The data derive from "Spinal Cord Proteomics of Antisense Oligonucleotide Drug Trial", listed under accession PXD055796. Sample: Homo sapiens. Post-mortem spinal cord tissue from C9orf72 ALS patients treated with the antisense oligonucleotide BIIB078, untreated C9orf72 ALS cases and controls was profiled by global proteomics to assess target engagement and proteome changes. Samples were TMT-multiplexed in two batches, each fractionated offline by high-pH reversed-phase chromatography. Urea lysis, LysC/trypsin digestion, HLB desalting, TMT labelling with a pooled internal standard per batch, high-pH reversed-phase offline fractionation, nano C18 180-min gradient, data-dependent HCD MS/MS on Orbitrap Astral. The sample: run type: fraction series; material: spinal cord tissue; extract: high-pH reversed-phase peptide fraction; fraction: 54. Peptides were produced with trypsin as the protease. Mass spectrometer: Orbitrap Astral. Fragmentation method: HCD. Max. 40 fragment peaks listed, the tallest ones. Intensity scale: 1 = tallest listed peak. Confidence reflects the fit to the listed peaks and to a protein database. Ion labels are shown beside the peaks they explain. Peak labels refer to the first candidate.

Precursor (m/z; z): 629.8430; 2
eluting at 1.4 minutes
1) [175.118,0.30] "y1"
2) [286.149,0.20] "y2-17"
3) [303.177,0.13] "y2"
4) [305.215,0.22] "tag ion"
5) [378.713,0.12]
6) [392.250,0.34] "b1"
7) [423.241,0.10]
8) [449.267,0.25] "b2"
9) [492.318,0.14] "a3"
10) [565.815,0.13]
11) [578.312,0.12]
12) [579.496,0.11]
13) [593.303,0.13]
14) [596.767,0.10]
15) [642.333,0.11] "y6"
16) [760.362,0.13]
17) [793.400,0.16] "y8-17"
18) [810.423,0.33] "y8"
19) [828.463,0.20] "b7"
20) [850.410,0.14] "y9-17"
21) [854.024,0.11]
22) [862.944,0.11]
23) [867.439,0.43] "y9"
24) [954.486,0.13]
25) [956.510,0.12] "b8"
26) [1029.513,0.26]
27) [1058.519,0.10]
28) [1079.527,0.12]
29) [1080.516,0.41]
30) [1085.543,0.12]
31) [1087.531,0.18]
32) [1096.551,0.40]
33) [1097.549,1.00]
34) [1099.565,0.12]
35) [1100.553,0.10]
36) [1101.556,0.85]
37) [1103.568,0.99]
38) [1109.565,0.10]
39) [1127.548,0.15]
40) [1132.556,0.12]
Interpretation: [TMTpro]-SGAPPGGQQR [near certain, 99%]
Elemental formula: C46[13C]7H88N16[15N]2O17
Calculated mass: 1257.6750 Da
Explained intensity: 33%
Cleavages seen: 6 of 9
Taxon: Homo sapiens
Precursor neutral mass: 1257.671 Da